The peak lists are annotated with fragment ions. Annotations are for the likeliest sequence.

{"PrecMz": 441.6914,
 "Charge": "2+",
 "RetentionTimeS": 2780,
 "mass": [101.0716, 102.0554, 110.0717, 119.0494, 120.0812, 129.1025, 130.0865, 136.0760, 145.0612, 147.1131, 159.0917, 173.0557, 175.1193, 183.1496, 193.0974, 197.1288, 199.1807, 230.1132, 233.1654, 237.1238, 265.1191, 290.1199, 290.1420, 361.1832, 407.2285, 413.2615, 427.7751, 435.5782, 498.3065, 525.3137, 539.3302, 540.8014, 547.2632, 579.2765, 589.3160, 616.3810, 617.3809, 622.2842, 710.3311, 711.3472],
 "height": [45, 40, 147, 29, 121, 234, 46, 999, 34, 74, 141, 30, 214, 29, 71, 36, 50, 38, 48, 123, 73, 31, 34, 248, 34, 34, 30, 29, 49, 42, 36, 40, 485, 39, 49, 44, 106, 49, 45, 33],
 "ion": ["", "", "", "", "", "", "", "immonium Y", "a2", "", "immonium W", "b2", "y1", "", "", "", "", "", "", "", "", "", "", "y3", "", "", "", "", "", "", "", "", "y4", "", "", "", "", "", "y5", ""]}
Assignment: DGYWADR
Confidence: 99%
Modifications: none | Calculated mass: 881.3668 Da | Explained intensity: 54% | Cleavages seen: 4 of 6 | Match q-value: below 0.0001 | Source protein: Macrophage mannose receptor 1 (Mrc1, Q61830) | Location: 470-476 | Residues the ladder does not order: D1-G2, A5-D6

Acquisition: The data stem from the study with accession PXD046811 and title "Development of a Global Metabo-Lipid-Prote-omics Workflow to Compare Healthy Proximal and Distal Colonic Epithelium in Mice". In terms of species, the sample is from Mus musculus. Sample conditions: genotype: wild type; health: healthy. Enzymatic digestion was performed using trypsin. The instrument was Q Exactive HF-X, and the fragmentation method was HCD.